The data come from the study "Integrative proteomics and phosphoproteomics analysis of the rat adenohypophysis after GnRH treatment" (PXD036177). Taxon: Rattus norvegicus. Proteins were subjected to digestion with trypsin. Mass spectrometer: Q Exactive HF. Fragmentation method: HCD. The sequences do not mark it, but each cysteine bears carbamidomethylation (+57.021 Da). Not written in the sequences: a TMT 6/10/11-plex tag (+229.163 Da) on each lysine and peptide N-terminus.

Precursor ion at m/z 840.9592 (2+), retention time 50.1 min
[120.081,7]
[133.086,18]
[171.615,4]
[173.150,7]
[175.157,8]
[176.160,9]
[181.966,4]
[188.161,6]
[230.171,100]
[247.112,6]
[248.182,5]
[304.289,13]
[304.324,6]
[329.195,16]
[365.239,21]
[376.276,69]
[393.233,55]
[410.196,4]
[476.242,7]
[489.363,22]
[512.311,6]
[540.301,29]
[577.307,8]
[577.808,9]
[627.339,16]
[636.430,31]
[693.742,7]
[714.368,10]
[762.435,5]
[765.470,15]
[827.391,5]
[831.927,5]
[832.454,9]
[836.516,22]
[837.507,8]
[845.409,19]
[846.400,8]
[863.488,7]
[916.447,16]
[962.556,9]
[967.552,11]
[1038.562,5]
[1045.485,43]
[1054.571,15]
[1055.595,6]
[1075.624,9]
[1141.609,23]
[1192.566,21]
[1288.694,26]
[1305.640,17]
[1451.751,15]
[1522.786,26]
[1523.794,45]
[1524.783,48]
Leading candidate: YFSSMAEFLK
Estimated confidence: high
Molecular formula: C74[13C]8H123N13[15N]2O20S
Calculated mass: 1679.8999 Da
Mass error: +2.4 ppm
Explained intensity: 65%
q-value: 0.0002
From protein: U4/U6 small nuclear ribonucleoprotein Prp31 (Prpf31, A6KS26)
Neutral mass: 1679.904 Da
Explained peaks: 376.276 = y1, 489.363 = y2, 636.430 = y3, 765.470 = y4, 836.516 = y5, 967.552 = y6, 1054.571 = y7, 1141.609 = y8, 1288.694 = y9, 393.233 = b1, 540.301 = b2, 627.339 = b3, 714.368 = b4, 845.409 = b5, 916.447 = b6, 1045.485 = b7, 1192.566 = b8, 1305.640 = b9, 827.391 = b5-H2O, 365.239 = a1, 512.311 = a2, 832.454 = prec-NH3++, 120.081 = immonium F, 230.171 = cleaved tag